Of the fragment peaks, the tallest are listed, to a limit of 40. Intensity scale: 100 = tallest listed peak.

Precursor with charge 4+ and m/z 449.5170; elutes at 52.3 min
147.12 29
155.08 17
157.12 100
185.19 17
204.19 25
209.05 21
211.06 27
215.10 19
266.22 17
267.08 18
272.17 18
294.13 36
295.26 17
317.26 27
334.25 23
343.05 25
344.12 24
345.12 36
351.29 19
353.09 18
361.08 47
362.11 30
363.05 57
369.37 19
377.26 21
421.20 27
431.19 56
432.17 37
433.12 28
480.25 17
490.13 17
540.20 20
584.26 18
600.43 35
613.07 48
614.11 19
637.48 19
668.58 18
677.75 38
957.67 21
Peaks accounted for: y(1) +K at 147.12 | y(2) +G at 204.19 | y(3) +L at 317.26 | y(5) +PW at 600.43 | y(8) +TKK at 957.67 | y(10)²⁺ +PL at 584.26 | y(11)²⁺ +G at 613.07 | y(12)²⁺ +E at 677.75 | b(2) +AI at 185.19 | b(3) +S at 272.17 | b(8)²⁺ at 363.05 | y(12)-H2O²⁺ at 668.58 | a(2) at 157.12
Leading candidate: AISGLEGPLTKKPWLGK (0.99)
Formula: C84H139N21O22
Theoretical neutral mass: 1794.0404 Da
Explained intensity: 40%
Backbone bonds with an ion: 11 of 16
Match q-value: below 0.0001
Protein match: RNA-binding protein 27 (Rbm27, Q5SFM8)
Residues: 564-580
Observed mass: 1794.039 Da
Residues the ladder does not order: A1-I2, G4-L5, T10-K12, P13-W14

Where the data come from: This sample is of Mus musculus origin. Proteolysis: trypsin. Fragments were measured at unit resolution, so match them within 0.5 m/z.